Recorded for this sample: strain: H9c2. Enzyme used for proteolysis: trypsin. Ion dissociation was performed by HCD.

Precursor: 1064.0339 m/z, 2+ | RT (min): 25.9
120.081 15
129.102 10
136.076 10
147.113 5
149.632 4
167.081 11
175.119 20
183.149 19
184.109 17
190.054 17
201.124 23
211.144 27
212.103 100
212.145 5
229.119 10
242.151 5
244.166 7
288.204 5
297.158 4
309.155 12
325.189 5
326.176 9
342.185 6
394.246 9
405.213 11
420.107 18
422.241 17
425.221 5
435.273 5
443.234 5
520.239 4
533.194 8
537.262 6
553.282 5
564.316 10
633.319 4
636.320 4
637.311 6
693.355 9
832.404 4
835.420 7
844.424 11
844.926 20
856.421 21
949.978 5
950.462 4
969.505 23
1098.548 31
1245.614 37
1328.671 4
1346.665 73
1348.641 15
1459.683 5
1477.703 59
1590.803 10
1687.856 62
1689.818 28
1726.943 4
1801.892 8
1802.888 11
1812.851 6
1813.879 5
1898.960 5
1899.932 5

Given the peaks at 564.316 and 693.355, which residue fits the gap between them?
They sit 129.039 apart, and that matches glutamate (E) (residue mass 129.043).

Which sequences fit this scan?
DLPNPLMTFELYEEFLR (confident)

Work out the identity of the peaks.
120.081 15 immonium F
129.102 10 none
136.076 10 immonium Y
147.113 5 none
149.632 4 none
167.081 11 none
175.119 20 y1
183.149 19 internal-LP-CO
184.109 17 internal-PN-CO
190.054 17 none
201.124 23 a2
211.144 27 internal-LP
212.103 100 internal-PN
212.145 5 internal-LP iso1
229.119 10 b2
242.151 5 none
244.166 7 none
288.204 5 y2
297.158 4 none
309.155 12 internal-PNP
325.189 5 internal-LPN
326.176 9 b3
342.185 6 internal-PLM
394.246 9 none
405.213 11 none
420.107 18 none
422.241 17 internal-LPNP
425.221 5 none
435.273 5 y3
443.234 5 internal-PLMT
520.239 4 b5-NH3
533.194 8 none
537.262 6 b5
553.282 5 internal-PNPLM
564.316 10 y4
633.319 4 b6-NH3
636.320 4 none
637.311 6 none
693.355 9 y5
832.404 4 none
835.420 7 y13-H2O++
844.424 11 y13++
844.926 20 y13++ iso1
856.421 21 y6
949.978 5 y15++
950.462 4 none
969.505 23 y7
1098.548 31 y8
1245.614 37 y9
1328.671 4 y10-H2O
1346.665 73 y10
1348.641 15 none
1459.683 5 y11-H2O
1477.703 59 y11
1590.803 10 y12
1687.856 62 y13
1689.818 28 none
1726.943 4 none
1801.892 8 y14
1802.888 11 y14 iso1
1812.851 6 none
1813.879 5 none
1898.960 5 y15
1899.932 5 none

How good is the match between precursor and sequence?
We calculate m/z 1064.0270, so the error is +6.5 ppm.